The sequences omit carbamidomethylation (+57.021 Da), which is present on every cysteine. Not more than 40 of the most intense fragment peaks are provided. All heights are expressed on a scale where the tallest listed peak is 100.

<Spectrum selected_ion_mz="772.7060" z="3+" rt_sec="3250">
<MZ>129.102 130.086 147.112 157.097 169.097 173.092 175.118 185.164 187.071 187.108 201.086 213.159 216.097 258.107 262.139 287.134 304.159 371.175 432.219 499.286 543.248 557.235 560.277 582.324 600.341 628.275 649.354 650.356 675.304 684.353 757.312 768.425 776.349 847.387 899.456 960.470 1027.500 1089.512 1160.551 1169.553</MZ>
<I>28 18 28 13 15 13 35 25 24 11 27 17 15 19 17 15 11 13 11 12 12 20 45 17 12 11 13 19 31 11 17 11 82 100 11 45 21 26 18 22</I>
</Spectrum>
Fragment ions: 847.387 [y7]; 776.349 [y6]; 560.277 [y4]; 960.470 [y8]; 175.118 [y1]; 675.304 [y5]; 201.086 [internal-EA]; 1089.512 [y9]; 185.164 [a2]; 187.071 [internal-GE]; 557.235 [internal-PAMAGE]; 258.107 [internal-QE]; 1160.551 [y10]; 582.324 [b6-18]; 213.159 [b2]; 169.097 [internal-PA]; 216.097 [internal-SQ]; 287.134 [y2-17]; 371.175 [internal-PAMA]; 173.092 [internal-AT]; 543.248 [y4-17]; 499.286 [b5]; 304.159 [y2]; 432.219 [y3]; 899.456 [b9]; 768.425 [b8]
Potential peptides:
* VLSQATPAMAGEAELATDQQER	99%
PTMs: none
Chemical formula: C95H158N28O37S
Calculated mass: 2315.1063 Da
Error: -4.4 ppm
Cleavages seen: 14 of 21
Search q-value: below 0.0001
Species: Mus musculus
Precursor neutral mass: 2315.096 Da

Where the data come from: Sample species: Mus musculus. The sample: material: male germ cells; fraction: fraction 1. The digesting enzyme was trypsin. For these measurements the instrument was Q Exactive HF and fragmentation was done by HCD.